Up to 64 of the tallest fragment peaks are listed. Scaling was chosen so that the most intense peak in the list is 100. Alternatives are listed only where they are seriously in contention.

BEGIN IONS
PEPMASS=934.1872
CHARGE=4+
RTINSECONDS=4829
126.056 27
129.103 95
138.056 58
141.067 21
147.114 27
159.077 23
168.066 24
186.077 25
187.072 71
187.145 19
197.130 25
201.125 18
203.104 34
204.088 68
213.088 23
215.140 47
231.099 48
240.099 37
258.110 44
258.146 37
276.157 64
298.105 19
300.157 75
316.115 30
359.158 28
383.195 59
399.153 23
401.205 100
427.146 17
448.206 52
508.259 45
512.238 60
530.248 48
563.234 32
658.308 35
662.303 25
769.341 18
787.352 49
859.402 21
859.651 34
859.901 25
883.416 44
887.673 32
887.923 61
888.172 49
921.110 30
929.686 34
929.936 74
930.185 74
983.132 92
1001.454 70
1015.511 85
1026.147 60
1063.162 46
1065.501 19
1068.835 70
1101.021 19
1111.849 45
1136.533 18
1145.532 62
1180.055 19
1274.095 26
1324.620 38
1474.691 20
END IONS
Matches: {"ADITEQEGEITSTSAAKPEDVSNDTEPQKVN[+0.9840]GDEK": "high, 98%"}
PTMs: deamidation on N31; Calculated monoisotopic mass: 3732.6974 Da; Precursor error: +6.0 ppm; Share of listed intensity explained: 87%; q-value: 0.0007; From protein: RCC1-like domain-containing protein (A0A8R2ARB8); Taxon: Bombyx mori; Measured neutral mass: 3732.720 Da; Residues whose order the peaks leave open: A1-D2, G8-E9, S12-T13, P18-E26, P27-K29, G32-D33
Peak annotations:
147.114 → y(1)
276.157 → y(2)
448.206 → y(4)
563.234 → y(5)
662.303 → y(6)
1015.511 → y(9)
508.259 → y(9)(2+)
1001.454 → y(18)(2+)
1065.501 → y(19)(2+)
1101.021 → y(20)(2+)
1136.533 → y(21)(2+)
1180.055 → y(22)(2+)
1274.095 → y(24)(2+)
1324.620 → y(25)(2+)
883.416 → y(25)(3+)
921.110 → y(26)(3+)
983.132 → y(28)(3+)
1026.147 → y(29)(3+)
1068.835 → y(30)(3+)
1111.849 → y(31)(3+)
1145.532 → y(32)(3+)
859.402 → y(32)(4+)
887.673 → y(33)(4+)
187.072 → b(2)
300.157 → b(3)
401.205 → b(4)
530.248 → b(5)
658.308 → b(6)
787.352 → b(7)
129.103 → y(1)-H2O
258.146 → y(2)-H2O
383.195 → b(4)-H2O
512.238 → b(5)-H2O
769.341 → b(7)-H2O
159.077 → a(2)
929.686 → precursor-H2O(4+)
929.936 → precursor-NH3(4+)
187.145 → internal IT-CO
197.130 → internal IT-H2O
203.104 → internal TE-CO
213.088 → internal TE-H2O
215.140 → internal IT
231.099 → internal TE
240.099 → internal EQ-H2O
258.110 → internal EQ
298.105 → internal EGE-H2O
316.115 → internal EGE
359.158 → internal TEQ
859.651 → y(32)(4+) M+1
859.901 → y(32)(4+) M+2
887.923 → y(33)(4+) M+1
888.172 → y(33)(4+) M+2
930.185 → precursor-NH3(4+) M+1

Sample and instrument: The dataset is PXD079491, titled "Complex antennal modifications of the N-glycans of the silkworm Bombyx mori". Organism: Bombyx mori. Experimental condition: extract: HILIC glycopeptide enrichment, trypsin in-solution digest. Proteins were digested with trypsin. These are HCD spectra acquired on Q Exactive HF.